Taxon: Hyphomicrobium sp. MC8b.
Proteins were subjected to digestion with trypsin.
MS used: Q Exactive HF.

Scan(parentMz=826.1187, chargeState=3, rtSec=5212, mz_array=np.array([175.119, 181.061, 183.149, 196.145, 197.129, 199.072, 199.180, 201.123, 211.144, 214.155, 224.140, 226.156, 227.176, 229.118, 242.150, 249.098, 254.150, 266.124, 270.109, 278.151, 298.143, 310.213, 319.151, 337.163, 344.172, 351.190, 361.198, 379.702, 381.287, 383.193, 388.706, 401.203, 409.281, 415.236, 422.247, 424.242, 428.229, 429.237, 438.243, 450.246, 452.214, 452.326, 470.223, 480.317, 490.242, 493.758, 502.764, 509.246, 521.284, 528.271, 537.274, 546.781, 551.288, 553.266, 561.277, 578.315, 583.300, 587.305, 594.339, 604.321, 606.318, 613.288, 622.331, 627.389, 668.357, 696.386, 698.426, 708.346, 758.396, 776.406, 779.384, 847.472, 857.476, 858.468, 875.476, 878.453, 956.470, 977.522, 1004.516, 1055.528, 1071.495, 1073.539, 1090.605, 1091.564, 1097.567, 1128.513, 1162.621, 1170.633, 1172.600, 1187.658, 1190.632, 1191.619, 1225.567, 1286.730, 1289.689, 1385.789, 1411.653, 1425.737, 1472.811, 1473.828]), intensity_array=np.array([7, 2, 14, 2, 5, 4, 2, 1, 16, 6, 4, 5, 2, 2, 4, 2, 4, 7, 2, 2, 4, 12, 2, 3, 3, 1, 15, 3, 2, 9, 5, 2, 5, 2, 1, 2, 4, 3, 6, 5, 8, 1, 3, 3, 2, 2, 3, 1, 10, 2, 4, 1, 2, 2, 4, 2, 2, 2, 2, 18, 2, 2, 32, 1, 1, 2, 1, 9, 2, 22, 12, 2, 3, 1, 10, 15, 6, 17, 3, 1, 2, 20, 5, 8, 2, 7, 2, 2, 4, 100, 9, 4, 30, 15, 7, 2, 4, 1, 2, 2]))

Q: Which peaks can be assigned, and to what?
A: 175.119 y_1; 361.198 y_2; 490.242 y_3; 561.277 y_4; 708.346 y_5; 779.384 y_6; 878.453 y_7; 977.522 y_8; 1090.605 y_9; 1187.658 y_10; 594.339 y_10^2; 1286.730 y_11; 1385.789 y_12; 266.124 b_2; 337.163 b_3; 450.246 b_4; 521.284 b_5; 622.331 b_6; 776.406 b_8; 388.706 b_8^2; 875.476 b_9; 438.243 b_9^2; 1004.516 b_10; 502.764 b_10^2; 1289.689 b_13; 344.172 y_2-17; 1170.633 y_10-17; 249.098 b_2-17; 319.151 b_3-18; 604.321 b_6-18; 351.190 b_7-18^2; 758.396 b_8-18; 379.702 b_8-18^2; 429.237 b_9-18^2; 493.758 b_10-18^2; 1073.539 b_11-18; 537.274 b_11-18^2; 1172.600 b_12-18; 587.305 b_12-17^2; 183.149 int(PL-28); 197.129 int(VP); 201.123 int(VE-28); 211.144 int(PL); 229.118 int(VE); 254.150 int(PGV); 310.213 int(VPL); 383.193 int(PGVE); 409.281 int(VVPL); 470.223 int(PGVES); 480.317 int(PLVVA); 627.389 int(PLVVAF)

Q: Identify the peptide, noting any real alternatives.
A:
1) HQALATPGVESVVPLVVAFAEWR - 0.99

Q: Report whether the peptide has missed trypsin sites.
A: No missed sites.

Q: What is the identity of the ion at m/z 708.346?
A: The ion at m/z 708.346 is y_5, corresponding to the last 5 residues (FAEWR), charge 1+.

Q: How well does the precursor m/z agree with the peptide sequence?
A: Calculation gives m/z 826.1164, hence an error of +2.8 ppm.